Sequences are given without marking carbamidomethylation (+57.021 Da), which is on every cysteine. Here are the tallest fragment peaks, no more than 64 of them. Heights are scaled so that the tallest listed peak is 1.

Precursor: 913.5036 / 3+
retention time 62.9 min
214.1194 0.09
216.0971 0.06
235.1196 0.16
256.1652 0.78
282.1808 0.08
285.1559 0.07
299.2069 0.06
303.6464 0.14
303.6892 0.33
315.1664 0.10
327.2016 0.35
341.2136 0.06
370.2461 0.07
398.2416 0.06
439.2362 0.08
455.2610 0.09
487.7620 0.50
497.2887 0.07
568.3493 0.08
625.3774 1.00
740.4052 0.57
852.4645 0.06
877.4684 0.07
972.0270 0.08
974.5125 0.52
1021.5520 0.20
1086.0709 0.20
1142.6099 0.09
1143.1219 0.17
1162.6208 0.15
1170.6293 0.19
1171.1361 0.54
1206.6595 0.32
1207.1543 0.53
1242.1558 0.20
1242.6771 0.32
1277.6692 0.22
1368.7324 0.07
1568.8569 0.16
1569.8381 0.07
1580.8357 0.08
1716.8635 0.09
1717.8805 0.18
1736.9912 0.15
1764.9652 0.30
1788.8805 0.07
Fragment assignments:
341.2136  y3
625.3774  y6
740.4052  y7
877.4684  y8
439.2362  y8²⁺
974.5125  y9
487.7620  y9²⁺
1170.6293  y11
972.0270  y18²⁺
1021.5520  y19²⁺
1142.6099  y21²⁺
1171.1361  y22²⁺
1206.6595  y23²⁺
1242.1558  y24²⁺
1277.6692  y25²⁺
256.1652  b3
327.2016  b4
398.2416  b5
455.2610  b6
568.3493  b7
1368.7324  b14
1568.8569  b16
1764.9652  b18
1086.0709  b22²⁺
1162.6208  y22-NH3²⁺
299.2069  a4
370.2461  a5
1736.9912  a18
214.1194  int(AAA)
235.1196  int(PH)
1207.1543  y23²⁺+i
Peptide: ALAAAGLEVTSIRDVTPVPHN[Deamidated]GARPPK
How sure: 98%
Modified residues: deamidation on N21
Elemental formula: C120H200N36O37
Calculated mass: 2737.4875 Da
Explained intensity: 81%
Bonds covered: 16 of 26
Source protein: Small ribosomal subunit protein uS11 (rpsK, P59378)
Residues: 97-123
Taxon: Streptococcus mutans
Observed mass: 2737.489 Da
Stretches of unproven order: A1-L2, T10-D14, V15-T16, P17-V18, A23-R24, P25-K27

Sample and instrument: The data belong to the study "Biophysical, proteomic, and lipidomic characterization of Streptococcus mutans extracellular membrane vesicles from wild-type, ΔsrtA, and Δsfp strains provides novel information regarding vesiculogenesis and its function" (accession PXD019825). Species: Streptococcus mutans serotype C. Sample details: material: cytoplasmic membrane; medium: Terleckyj defined medium; genotype: wild type. The protease used was trypsin. The experiment used Q Exactive HF as its mass spectrometer.